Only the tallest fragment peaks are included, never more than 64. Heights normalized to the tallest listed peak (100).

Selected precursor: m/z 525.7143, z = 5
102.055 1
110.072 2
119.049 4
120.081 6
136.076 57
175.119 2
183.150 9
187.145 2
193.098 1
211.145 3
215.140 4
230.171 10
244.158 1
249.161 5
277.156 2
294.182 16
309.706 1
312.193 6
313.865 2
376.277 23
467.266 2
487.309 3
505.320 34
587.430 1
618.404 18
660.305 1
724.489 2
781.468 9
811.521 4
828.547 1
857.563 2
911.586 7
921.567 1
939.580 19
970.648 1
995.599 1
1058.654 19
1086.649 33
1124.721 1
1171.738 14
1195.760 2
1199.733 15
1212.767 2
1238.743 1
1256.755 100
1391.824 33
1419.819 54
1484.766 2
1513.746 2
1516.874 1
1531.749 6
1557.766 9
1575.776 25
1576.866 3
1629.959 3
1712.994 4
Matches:
  [TMT6plex]-K[TMT6plex]HSQFIGYPITLYLEK[TMT6plex] (probable)
  [TMT6plex]-K[TMT6plex]HSQFLGYPITLYLEK[TMT6plex] (outside chance)
Mass alone cannot separate the I and L versions.
Molecular formula: C117[13C]12H201N24[15N]3O30 | Monoisotopic mass: 2623.5346 Da | Error: +0.2 ppm | Bonds covered: 14 of 15 | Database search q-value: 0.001 | Observed mass: 2623.535 Da | Residues the ladder does not order: T11-L12
Interpreted peaks for the leading candidate: 102.06: immonium E; 110.07: immonium H; 120.08: immonium F; 136.08: immonium Y; 183.15: PI-CO internal; 187.15: IT-CO internal; 211.15: PI internal; 215.14: IT internal; 230.17: intact tag; 244.16: y2-H2O++; 249.16: LY-CO internal; 277.16: LY internal; 294.18: PIT-H2O internal; 309.71: y3++; 312.19: PIT internal; 313.87: b4+++; 376.28: y1; 487.31: y2-H2O; 505.32: y2; 587.43: b1; 618.40: y3; 724.49: b2; 781.47: y4; 811.52: b3; 911.59: a4; 921.57: b4-H2O; 939.58: b4; 995.60: y6; 1058.65: a5; 1086.65: b5; 1171.74: a6; 1199.73: b6; 1238.74: b7-H2O; 1256.76: b7; 1391.82: a8; 1419.82: b8; 1516.87: b9; 1629.96: b10; 1712.99: b11-H2O

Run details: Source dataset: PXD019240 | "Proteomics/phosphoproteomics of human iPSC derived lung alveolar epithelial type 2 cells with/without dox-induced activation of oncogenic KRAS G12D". Derived from Homo sapiens. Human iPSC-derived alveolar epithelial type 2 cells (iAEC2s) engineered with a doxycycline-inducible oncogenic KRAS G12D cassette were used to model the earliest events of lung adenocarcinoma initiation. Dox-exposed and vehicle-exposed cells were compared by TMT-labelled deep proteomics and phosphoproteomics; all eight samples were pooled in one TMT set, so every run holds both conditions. The sample: strain: iPSC line with NKX2-1 GFP and SFTPC tdTomato reporters; material: iPSC-derived alveolar epithelial type 2 cells; genotype: doxycycline-inducible KRAS G12D in AAVS1; extract: whole proteome; tmt mix: doxycycline vs vehicle. The peptides result from digestion with trypsin. Measurements were performed with Q Exactive HF-X as the instrument. Note that fragments of known charge are reported as if singly charged.